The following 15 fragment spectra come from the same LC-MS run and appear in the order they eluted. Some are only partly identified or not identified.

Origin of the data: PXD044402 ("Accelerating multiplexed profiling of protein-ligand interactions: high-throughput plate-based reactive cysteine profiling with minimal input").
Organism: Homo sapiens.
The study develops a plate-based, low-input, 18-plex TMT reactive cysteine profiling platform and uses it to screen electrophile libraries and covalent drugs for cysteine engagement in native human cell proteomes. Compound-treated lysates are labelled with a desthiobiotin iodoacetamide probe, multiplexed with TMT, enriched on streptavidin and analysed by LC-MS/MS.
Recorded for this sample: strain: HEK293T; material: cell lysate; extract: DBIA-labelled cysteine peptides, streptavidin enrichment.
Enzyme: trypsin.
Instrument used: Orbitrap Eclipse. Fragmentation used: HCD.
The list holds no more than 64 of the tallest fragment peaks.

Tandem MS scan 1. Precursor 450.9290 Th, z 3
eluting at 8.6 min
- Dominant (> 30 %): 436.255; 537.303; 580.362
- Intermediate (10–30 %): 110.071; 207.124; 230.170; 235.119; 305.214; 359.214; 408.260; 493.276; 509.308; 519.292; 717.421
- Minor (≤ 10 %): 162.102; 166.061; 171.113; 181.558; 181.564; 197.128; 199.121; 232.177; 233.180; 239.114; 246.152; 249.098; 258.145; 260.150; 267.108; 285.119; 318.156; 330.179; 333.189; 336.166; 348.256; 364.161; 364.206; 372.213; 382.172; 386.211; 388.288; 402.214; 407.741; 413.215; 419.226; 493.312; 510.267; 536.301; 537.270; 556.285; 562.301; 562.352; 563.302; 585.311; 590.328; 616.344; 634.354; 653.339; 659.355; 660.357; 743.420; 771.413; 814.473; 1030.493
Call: [TMTpro]-VSPEPPPAPR
Match probability: 60%
Other possibilities: -
Peak assignments: y5 at 537.303, y6 at 634.354, b4 at 717.421, b5 at 814.473, tag ion at 305.214

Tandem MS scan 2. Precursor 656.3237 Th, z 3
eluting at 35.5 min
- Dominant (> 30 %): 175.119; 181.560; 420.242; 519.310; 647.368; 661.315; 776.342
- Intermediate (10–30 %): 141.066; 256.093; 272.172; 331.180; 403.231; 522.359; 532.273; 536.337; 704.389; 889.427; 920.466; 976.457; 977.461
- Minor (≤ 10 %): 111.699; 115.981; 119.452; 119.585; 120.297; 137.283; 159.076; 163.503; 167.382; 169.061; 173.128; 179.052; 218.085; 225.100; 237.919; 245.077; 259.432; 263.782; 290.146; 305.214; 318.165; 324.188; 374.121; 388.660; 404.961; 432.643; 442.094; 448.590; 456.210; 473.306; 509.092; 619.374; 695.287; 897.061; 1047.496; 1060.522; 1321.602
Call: [TMTpro]-DVQGTDASLDEELDR
Match probability: 99%
Other possibilities: -
Peak assignments: y1 at 175.119, y2 at 290.146, y3 at 403.231, y4 at 532.273, y5 at 661.315, y6 at 776.342, y7 at 889.427, y8 at 976.457, y9 at 1047.496, b1 at 420.242, b2 at 519.310, b3 at 647.368, b4 at 704.389, b6 at 920.466, b8-H2O at 1060.522, a3 at 619.374, int(GT-H2O) at 141.066, int(GT) at 159.076, int(DE) at 245.077, int(DEE) at 374.121, tag ion at 305.214

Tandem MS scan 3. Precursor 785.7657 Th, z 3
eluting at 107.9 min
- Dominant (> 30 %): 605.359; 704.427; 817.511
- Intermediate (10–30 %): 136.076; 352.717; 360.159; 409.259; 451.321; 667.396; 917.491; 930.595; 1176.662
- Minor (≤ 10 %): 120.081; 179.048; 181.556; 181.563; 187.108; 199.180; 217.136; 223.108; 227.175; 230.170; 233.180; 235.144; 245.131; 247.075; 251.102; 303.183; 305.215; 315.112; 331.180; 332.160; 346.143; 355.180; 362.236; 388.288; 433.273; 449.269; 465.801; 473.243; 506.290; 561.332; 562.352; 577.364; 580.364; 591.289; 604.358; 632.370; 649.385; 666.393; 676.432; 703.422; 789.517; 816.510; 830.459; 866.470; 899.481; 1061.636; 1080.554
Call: [TMTpro]-GSGVVIIMDVYSYSEK[TMTpro]
Match probability: 99%
Other possibilities: -
Peak assignments: y1 at 451.321, y2 at 580.364, y3 at 667.396, y4 at 830.459, y5 at 917.491, y6 at 1080.554, b1 at 362.236, b2 at 449.269, b3 at 506.290, b4 at 605.359, b5 at 704.427, b6 at 817.511, b7 at 930.595, b8 at 1061.636, b9 at 1176.662, y2-H2O at 562.352, y3-H2O at 649.385, y5-H2O at 899.481, a4 at 577.364, a5 at 676.432, a6 at 789.517, int(II-CO) at 199.180, int(IM-CO) at 217.136, int(YS-CO) at 223.108, int(II) at 227.175, int(IM) at 245.131, int(MD) at 247.075, int(YS) at 251.102, int(MDV) at 346.143, int(IMD) at 360.159, int(IIMD) at 473.243, immonium Y at 136.076, tag ion at 305.215

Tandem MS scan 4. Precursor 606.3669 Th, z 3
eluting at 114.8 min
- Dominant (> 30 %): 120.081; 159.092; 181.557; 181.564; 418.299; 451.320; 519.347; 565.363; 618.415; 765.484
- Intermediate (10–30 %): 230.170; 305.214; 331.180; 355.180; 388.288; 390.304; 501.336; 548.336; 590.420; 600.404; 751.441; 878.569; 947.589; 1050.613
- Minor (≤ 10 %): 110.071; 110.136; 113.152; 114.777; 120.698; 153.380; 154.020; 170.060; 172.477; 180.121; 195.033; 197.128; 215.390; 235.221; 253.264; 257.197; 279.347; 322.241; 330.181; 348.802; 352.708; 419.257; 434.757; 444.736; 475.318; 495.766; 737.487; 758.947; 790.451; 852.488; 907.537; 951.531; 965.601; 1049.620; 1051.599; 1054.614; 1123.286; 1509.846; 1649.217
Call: [TMTpro]-ITVFLSTWNK[TMTpro]
Match probability: 99%
Other possibilities: -
Peak assignments: y1 at 451.320, y2 at 565.363, y3 at 751.441, y4 at 852.488, b1 at 418.299, b2 at 519.347, b3 at 618.415, b4 at 765.484, b5 at 878.569, b6 at 965.601, y2-NH3 at 548.336, b2-H2O at 501.336, b3-H2O at 600.404, b6-H2O at 947.589, a1 at 390.304, a3 at 590.420, a4 at 737.487, immonium F at 120.081, immonium W at 159.092, tag ion at 305.214

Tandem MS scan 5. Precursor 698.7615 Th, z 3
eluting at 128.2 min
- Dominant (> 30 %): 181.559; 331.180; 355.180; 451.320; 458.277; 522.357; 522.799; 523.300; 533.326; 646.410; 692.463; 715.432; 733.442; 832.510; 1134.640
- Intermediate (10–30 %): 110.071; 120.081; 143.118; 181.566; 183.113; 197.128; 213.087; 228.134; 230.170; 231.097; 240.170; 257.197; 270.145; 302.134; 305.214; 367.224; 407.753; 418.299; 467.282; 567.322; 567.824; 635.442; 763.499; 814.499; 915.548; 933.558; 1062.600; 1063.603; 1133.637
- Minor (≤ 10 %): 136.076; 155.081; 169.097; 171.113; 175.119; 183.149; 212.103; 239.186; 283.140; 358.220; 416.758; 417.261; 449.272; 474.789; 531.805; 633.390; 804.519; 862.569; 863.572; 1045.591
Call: [TMTpro]-LDLSVTEAVVAGIAK[TMTpro]
Match probability: 99%
Other possibilities: -
Peak assignments: y1 at 451.320, y2 at 522.357, y3 at 635.442, y4 at 692.463, y5 at 763.499, y6 at 862.569, b1 at 418.299, b2 at 533.326, b3 at 646.410, b4 at 733.442, b5 at 832.510, b6 at 933.558, b7 at 1062.600, b8 at 1133.637, b4-H2O at 715.432, b5-H2O at 814.499, b6-H2O at 915.548, a5 at 804.519, int(AV-CO) at 143.118, int(AV) at 171.113, int(TE-H2O) at 213.087, int(VAG) at 228.134, int(TE) at 231.097, int(TEA) at 302.134, tag ion at 305.214, y6 13C at 863.572, b7 13C at 1063.603, b8 13C at 1134.640

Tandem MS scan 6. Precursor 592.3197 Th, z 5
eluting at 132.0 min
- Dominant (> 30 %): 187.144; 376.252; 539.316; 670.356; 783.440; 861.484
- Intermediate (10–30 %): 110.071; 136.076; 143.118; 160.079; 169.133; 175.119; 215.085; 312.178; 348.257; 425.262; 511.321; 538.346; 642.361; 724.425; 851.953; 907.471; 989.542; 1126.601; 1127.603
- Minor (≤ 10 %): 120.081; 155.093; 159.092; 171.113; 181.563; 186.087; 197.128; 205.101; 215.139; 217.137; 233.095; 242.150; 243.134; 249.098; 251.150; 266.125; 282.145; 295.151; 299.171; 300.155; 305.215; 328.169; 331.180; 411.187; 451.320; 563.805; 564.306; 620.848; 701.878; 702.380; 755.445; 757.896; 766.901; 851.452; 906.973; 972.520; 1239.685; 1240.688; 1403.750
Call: [TMTpro]-AYMLMTLQGLEYLHQHWILHR
Match probability: 99%
Other possibilities: -
Peak assignments: y1 at 175.119, y2 at 312.178, y3 at 425.262, y4 at 538.346, y5 at 724.425, y5+++ at 242.150, y6 at 861.484, y7 at 989.542, y8 at 1126.601, y8++ at 563.805, y9 at 1239.685, y10++ at 701.878, y13++ at 851.452, b1 at 376.252, b2 at 539.316, b3 at 670.356, b4 at 783.440, y2-NH3 at 295.151, y7-NH3 at 972.520, y14-NH3++ at 906.973, a1 at 348.257, a2 at 511.321, a3 at 642.361, a4 at 755.445, int(GL-CO) at 143.118, int(GL) at 171.113, int(QG) at 186.087, int(TL-CO) at 187.144, int(TL-H2O) at 197.128, int(MT-CO) at 205.101, int(MT-H2O) at 215.085, int(TL) at 215.139, int(MT) at 233.095, int(LE) at 243.134, int(LH) at 251.150, int(HQ) at 266.125, int(GLE-H2O) at 282.145, int(LQG) at 299.171, int(GLE) at 300.155, immonium H at 110.071, immonium Y at 136.076, immonium W at 159.092, tag ion at 305.215, y8++ 13C at 564.306, y10++ 13C at 702.380, y13++ 13C at 851.953, y14-NH3++ 13C at 907.471, y8 13C at 1127.603, y9 13C at 1240.688

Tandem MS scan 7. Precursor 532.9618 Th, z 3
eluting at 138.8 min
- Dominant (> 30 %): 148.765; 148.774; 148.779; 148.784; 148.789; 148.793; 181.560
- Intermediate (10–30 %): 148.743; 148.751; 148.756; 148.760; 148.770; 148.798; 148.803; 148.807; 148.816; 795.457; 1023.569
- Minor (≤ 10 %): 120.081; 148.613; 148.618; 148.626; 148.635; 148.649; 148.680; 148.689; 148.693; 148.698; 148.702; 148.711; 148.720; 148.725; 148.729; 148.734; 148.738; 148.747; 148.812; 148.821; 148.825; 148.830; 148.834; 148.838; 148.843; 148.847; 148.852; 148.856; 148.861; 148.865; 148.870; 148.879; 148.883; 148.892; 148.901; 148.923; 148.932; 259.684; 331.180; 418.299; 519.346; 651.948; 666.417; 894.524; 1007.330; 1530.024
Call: [TMTpro]-LTFEVELVDID
Match probability: 90%
Other possibilities: -
Peak assignments: b1 at 418.299, b2 at 519.346, b3 at 666.417, b4 at 795.457, b5 at 894.524, b6 at 1023.569, immonium F at 120.081

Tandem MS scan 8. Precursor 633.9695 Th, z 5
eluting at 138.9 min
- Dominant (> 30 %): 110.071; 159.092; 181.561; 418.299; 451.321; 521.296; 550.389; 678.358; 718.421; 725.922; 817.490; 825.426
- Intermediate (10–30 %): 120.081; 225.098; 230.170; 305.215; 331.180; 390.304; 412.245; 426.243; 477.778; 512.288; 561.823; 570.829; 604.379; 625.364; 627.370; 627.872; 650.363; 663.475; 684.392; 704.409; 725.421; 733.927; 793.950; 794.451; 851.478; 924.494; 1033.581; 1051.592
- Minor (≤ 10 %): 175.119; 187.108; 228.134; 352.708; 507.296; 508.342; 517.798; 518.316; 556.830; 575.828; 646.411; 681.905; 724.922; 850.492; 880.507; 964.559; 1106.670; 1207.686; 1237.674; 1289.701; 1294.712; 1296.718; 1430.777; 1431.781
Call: [TMTpro]-IWNVHSVLNVLHSLVDK[TMTpro]SNINR
Match probability: 99%
Other possibilities: -
Peak assignments: y1 at 175.119, y6++ at 518.316, y7++ at 575.828, y8++ at 625.364, y9++ at 681.905, y10++ at 725.421, y11++ at 793.950, y12++ at 850.492, b1 at 418.299, b2 at 604.379, b3 at 718.421, b4 at 817.490, b5++ at 477.778, b6++ at 521.296, b7++ at 570.829, b8++ at 627.370, b9++ at 684.392, b10++ at 733.927, b6-H2O++ at 512.288, b7-H2O++ at 561.823, b10-H2O++ at 724.922, a1 at 390.304, int(SV) at 187.108, int(HS) at 225.098, int(LN) at 228.134, immonium H at 110.071, immonium W at 159.092, tag ion at 305.215, b8++ 13C at 627.872, y10++ 13C at 725.922, y11++ 13C at 794.451

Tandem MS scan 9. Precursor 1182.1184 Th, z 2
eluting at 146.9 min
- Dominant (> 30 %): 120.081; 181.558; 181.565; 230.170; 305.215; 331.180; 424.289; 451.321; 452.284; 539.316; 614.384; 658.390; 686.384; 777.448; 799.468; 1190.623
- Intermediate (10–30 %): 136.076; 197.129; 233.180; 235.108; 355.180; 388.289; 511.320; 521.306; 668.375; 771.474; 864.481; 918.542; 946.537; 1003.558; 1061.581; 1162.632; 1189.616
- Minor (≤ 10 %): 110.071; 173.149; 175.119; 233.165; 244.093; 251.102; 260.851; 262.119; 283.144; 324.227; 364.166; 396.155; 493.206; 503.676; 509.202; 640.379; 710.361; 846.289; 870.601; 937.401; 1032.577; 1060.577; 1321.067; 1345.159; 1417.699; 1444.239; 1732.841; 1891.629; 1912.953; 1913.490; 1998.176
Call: [TMTpro]-FSFLFGGEFYSYYK[TMTpro]
Match probability: 99%
Other possibilities: -
Peak assignments: y1 at 451.321, y2 at 614.384, y3 at 777.448, y4 at 864.481, y9 at 1417.699, b1 at 452.284, b2 at 539.316, b3 at 686.384, b4 at 799.468, b5 at 946.537, b6 at 1003.558, b7 at 1060.577, b8 at 1189.616, b2-H2O at 521.306, b3-H2O at 668.375, a1 at 424.289, a2 at 511.320, a3 at 658.390, a4 at 771.474, a5 at 918.542, a7 at 1032.577, int(SF) at 235.108, int(GGE) at 244.093, int(YS) at 251.102, int(FGG) at 262.119, immonium F at 120.081, immonium Y at 136.076, tag ion at 305.215

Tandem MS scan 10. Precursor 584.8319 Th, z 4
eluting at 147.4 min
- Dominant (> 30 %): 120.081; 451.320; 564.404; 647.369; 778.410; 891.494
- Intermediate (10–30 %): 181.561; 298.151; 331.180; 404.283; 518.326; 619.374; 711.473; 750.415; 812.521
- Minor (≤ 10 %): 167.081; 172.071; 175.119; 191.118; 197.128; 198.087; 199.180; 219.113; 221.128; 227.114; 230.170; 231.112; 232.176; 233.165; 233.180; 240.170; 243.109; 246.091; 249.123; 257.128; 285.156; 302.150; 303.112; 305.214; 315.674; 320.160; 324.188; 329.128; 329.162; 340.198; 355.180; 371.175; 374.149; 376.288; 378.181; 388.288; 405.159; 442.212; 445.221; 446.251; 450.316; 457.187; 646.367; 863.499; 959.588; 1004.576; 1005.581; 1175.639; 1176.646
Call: [TMTpro]-VNEMIIGGGMAFTFLK[TMTpro]
Match probability: 99%
Other possibilities: -
Peak assignments: y1 at 451.320, y2 at 564.404, y3 at 711.473, y4 at 812.521, y5 at 959.588, b1 at 404.283, b2 at 518.326, b3 at 647.369, b4 at 778.410, b5 at 891.494, b6 at 1004.576, b9 at 1175.639, a1 at 376.288, a3 at 619.374, a4 at 750.415, a5 at 863.499, int(GGG) at 172.071, int(AF-CO) at 191.118, int(AF) at 219.113, int(FT-CO) at 221.128, int(FT-H2O) at 231.112, int(GGM) at 246.091, int(FT) at 249.123, int(IGGG) at 285.156, int(AFT-H2O) at 302.150, int(GGGM) at 303.112, int(AFT) at 320.160, immonium F at 120.081, tag ion at 305.214, b6 13C at 1005.581

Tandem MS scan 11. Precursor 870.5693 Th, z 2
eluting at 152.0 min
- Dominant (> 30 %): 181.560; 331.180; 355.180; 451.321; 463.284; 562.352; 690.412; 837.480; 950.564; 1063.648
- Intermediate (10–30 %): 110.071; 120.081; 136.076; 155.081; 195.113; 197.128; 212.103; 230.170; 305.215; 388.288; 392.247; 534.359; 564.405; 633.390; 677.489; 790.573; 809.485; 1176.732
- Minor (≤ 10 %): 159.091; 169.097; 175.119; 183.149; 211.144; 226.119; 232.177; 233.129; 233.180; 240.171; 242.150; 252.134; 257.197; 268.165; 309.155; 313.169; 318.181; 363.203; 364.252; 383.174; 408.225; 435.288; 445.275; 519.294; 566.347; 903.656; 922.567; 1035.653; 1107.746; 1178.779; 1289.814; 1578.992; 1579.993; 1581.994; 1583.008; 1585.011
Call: [TMTpro]-SAVAGFLLLLK[TMTpro]
Match probability: 99%
Other possibilities: -
Peak assignments: y1 at 451.321, y2 at 564.405, y3 at 677.489, y4 at 790.573, y5 at 903.656, y7 at 1107.746, y8 at 1178.779, b1 at 392.247, b2 at 463.284, b3 at 562.352, b4 at 633.390, b5 at 690.412, b6 at 837.480, b7 at 950.564, b8 at 1063.648, b9 at 1176.732, b10 at 1289.814, b2-H2O at 445.275, a1 at 364.252, a2 at 435.288, a3 at 534.359, a6 at 809.485, a7 at 922.567, a8 at 1035.653, int(AVA) at 242.150, int(GFL) at 318.181, immonium F at 120.081, tag ion at 305.215

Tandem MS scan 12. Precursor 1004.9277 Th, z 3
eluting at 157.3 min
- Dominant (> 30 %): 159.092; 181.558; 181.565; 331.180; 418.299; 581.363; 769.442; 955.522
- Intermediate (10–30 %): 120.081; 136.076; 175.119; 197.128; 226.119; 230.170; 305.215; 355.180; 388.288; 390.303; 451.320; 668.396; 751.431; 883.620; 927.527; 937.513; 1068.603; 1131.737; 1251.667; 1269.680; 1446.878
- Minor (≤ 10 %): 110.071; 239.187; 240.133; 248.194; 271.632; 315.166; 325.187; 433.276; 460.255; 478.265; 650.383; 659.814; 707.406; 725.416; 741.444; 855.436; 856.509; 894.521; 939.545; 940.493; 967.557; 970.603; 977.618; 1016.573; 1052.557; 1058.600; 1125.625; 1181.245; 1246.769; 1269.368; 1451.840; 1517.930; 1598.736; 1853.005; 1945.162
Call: [TMTpro]-LYSTWIGGSILASLDTFK[TMTpro]K[TMTpro]
Match probability: 99%
Other possibilities: -
Peak assignments: y1 at 451.320, y2 at 883.620, y4 at 1131.737, y5 at 1246.769, y7 at 1446.878, y8 at 1517.930, y13 at 1945.162, b1 at 418.299, b2 at 581.363, b3 at 668.396, b4 at 769.442, b5 at 955.522, b6 at 1068.603, b7 at 1125.625, b9 at 1269.680, b3-H2O at 650.383, b4-H2O at 751.431, b5-H2O at 937.513, b9-H2O at 1251.667, a1 at 390.303, a4 at 741.444, a5 at 927.527, int(IGGS) at 315.166, immonium F at 120.081, immonium Y at 136.076, immonium W at 159.092, tag ion at 305.215

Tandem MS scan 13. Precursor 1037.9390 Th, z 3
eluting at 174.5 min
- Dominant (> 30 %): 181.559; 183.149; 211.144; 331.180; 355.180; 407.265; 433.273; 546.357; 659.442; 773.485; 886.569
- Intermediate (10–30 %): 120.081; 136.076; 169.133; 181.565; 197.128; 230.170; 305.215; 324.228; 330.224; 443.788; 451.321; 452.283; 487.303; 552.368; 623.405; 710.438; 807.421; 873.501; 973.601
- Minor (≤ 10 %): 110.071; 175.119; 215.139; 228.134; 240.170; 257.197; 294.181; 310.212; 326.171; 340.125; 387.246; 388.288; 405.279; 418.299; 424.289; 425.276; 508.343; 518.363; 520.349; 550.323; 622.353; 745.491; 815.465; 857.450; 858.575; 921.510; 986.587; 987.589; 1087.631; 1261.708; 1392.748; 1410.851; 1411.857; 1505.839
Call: [TMTpro]-GAILNISSGSGMLPVPLLTIYSATK[TMTpro]
Match probability: 99%
Other possibilities: -
Peak assignments: y1 at 451.321, y2 at 552.368, y3 at 623.405, y4 at 710.438, y5 at 873.501, y6 at 986.587, y7 at 1087.631, y10 at 1410.851, b2 at 433.273, b3 at 546.357, b4 at 659.442, b5 at 773.485, b6 at 886.569, b7 at 973.601, b11 at 1261.708, b12 at 1392.748, b13 at 1505.839, a2 at 405.279, a3 at 518.363, a5 at 745.491, a6 at 858.575, int(PV-CO) at 169.133, int(LP-CO) at 183.149, int(PV) at 197.128, int(LP) at 211.144, int(LT) at 215.139, int(LN) at 228.134, int(PVP) at 294.181, int(LPV) at 310.212, int(PLL) at 324.228, int(LPVP) at 407.265, int(PLLT) at 425.276, int(PVPLL) at 520.349, immonium Y at 136.076, tag ion at 305.215, y6 13C at 987.589, y10 13C at 1411.857

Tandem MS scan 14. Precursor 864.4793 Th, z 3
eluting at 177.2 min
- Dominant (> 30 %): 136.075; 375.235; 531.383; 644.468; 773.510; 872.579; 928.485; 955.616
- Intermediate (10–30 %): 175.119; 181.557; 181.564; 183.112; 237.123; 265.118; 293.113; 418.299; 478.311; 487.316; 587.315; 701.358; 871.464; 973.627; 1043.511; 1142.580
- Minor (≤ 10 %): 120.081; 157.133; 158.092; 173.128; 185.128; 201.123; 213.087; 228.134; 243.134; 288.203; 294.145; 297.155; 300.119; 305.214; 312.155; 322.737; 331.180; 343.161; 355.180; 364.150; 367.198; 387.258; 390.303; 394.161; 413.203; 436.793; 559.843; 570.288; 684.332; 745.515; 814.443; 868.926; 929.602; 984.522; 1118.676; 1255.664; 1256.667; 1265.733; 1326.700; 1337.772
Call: [TMTpro]-LLLEVTYEAIVDGGINPDSLR
Match probability: 99%
Other possibilities: -
Peak assignments: y1 at 175.119, y2 at 288.203, y3 at 375.235, y5 at 587.315, y6 at 701.358, y7 at 814.443, y8 at 871.464, y9 at 928.485, y10 at 1043.511, y11 at 1142.580, y12 at 1255.664, y13 at 1326.700, b1 at 418.299, b2 at 531.383, b3 at 644.468, b4 at 773.510, b5 at 872.579, b6 at 973.627, b8 at 1265.733, y1-NH3 at 158.092, y4-NH3++ at 237.123, y5-NH3 at 570.288, y6-NH3 at 684.332, b6-H2O at 955.616, b7-H2O at 1118.676, a1 at 390.303, a4 at 745.515, int(AI-CO) at 157.133, int(VT-CO) at 173.128, int(VT-H2O) at 183.112, int(AI) at 185.128, int(VT) at 201.123, int(PD) at 213.087, int(IN) at 228.134, int(LE) at 243.134, int(TY) at 265.118, int(YE) at 293.113, int(PDS) at 300.119, int(DGGI) at 343.161, int(YEA) at 364.150, int(TYE) at 394.161, int(PDSL) at 413.203, immonium Y at 136.075, tag ion at 305.214, y12 13C at 1256.667

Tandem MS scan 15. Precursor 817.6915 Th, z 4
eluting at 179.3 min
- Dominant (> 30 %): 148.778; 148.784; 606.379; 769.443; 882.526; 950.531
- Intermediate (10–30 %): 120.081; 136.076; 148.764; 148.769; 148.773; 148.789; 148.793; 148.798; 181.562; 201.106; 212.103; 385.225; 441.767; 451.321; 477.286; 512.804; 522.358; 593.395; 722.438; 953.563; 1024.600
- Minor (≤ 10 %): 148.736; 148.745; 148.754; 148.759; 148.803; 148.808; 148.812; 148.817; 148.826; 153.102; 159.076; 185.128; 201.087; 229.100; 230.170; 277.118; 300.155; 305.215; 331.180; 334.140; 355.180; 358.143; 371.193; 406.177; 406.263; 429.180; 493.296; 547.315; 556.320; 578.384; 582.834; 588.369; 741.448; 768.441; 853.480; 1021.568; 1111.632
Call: [TMTpro]-TSLYLAASASAEFFADIALAPMEAAK[TMTpro]
Match probability: 99%
Other possibilities: -
Peak assignments: y1 at 451.321, y2 at 522.358, y3 at 593.395, y4 at 722.438, y5 at 853.480, y6 at 950.531, y7 at 1021.568, b1 at 406.263, b2 at 493.296, b3 at 606.379, b4 at 769.443, b5 at 882.526, b6 at 953.563, b7 at 1024.600, b8 at 1111.632, b3-H2O at 588.369, a3 at 578.384, a4 at 741.448, int(AS) at 159.076, int(LA) at 185.128, int(AE) at 201.087, int(PM-CO) at 201.106, int(PM) at 229.100, int(EF) at 277.118, int(ADI) at 300.155, int(FAD) at 334.140, int(PME) at 358.143, int(ADIA) at 371.193, int(APME) at 429.180, immonium F at 120.081, immonium Y at 136.076, tag ion at 305.215